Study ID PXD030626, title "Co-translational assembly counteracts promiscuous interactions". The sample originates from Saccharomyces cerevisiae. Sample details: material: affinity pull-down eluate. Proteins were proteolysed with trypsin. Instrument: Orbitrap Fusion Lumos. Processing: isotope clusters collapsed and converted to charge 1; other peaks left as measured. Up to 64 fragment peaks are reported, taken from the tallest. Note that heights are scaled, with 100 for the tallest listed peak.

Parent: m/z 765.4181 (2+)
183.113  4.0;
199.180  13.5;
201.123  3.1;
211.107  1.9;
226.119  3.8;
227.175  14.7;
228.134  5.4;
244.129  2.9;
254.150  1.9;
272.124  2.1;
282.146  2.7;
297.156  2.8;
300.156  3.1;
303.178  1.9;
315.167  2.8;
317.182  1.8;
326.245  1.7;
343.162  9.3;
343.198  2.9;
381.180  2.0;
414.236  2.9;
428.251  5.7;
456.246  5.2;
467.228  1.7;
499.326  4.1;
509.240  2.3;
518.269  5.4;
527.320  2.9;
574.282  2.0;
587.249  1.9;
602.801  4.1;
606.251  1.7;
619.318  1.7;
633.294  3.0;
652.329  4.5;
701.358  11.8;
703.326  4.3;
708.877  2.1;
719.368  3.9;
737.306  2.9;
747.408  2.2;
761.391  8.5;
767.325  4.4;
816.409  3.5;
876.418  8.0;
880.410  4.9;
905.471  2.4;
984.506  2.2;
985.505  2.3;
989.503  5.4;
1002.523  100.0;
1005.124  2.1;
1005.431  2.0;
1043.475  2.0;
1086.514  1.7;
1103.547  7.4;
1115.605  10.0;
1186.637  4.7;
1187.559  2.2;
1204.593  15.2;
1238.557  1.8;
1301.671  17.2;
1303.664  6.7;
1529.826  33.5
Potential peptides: {"LLVTNLDKDQTNR": "99%"}
Modifications: none
Elemental formula: C64H112N20O23
Calculated mass: 1528.8209 Da
Intensity explained: 39%
Source protein: Transcription initiation factor TFIID subunit 11 (TAF11, Q04226)
Location: 126-138
Species: Saccharomyces cerevisiae
Neutral mass: 1528.822 Da
Fragment ions:
- a2, 199.18
- b2, 227.18
- int(VTN-H2O), 297.16
- int(VTN), 315.17
- b3, 326.25
- int(NLD), 343.16
- int(LVTN), 428.25
- y4, 518.27
- y10(2+), 602.80
- y5, 633.29
- y11(2+), 652.33
- y12(2+), 708.88
- y6, 761.39
- y7, 876.42
- y8, 989.50
- y9-NH3, 1086.51
- y9, 1103.55
- y10-NH3, 1187.56
- y10, 1204.59
- y11, 1303.66
- precursor, 1529.83